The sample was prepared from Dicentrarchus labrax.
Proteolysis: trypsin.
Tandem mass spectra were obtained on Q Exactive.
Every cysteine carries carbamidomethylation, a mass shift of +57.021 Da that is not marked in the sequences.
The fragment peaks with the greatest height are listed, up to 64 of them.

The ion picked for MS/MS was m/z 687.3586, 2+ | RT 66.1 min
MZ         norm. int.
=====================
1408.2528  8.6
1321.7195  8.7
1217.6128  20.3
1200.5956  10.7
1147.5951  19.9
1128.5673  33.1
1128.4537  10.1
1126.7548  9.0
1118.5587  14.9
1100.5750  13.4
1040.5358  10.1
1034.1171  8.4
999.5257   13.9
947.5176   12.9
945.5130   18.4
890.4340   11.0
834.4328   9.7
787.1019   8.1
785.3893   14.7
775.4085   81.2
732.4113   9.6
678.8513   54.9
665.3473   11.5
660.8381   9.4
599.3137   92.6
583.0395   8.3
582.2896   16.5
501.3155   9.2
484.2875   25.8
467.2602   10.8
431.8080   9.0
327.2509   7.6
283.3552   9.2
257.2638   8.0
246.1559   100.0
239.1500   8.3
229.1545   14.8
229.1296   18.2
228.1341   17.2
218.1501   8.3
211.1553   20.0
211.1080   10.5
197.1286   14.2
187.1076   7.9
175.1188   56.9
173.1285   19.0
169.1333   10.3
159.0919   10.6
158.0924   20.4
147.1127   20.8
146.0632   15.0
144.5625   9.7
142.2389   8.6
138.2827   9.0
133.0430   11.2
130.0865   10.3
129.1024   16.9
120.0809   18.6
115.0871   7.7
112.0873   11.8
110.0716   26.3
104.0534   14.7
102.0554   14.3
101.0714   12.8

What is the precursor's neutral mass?
1372.703 Da, where the mass equals 2 times (m/z − 1.00728).

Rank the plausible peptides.
RVVEDWLTEAR (90%)

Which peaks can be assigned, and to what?
102.0554 immonium E; 112.0873 immonium R-NH3; 158.0924 y1-NH3; 159.0919 immonium W; 175.1188 y1; 229.1296 y2-NH3; 239.1500 b2-NH3; 246.1559 y2; 327.2509 a3; 467.2602 b4-NH3; 484.2875 b4; 582.2896 b5-NH3; 599.3137 b5; 678.8513 p-NH3^2; 775.4085 y6; 785.3893 b6; 890.4340 y7; 999.5257 b8; 1100.5750 a9; 1128.5673 b9; 1200.5956 y10-NH3; 1217.6128 y10

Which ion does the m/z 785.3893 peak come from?
m/z 785.3893 is assigned as b6, that is, the first 6 residues (RVVEDW), charge 1+.

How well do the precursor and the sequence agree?
Theoretical m/z 687.3622; mass error -5.3 ppm.

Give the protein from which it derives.
MICOS complex subunit MIC60 (immt, A0A8C4DWH4), residues 731 to 741.

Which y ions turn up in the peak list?
y1, y2, y6, y7 and y10.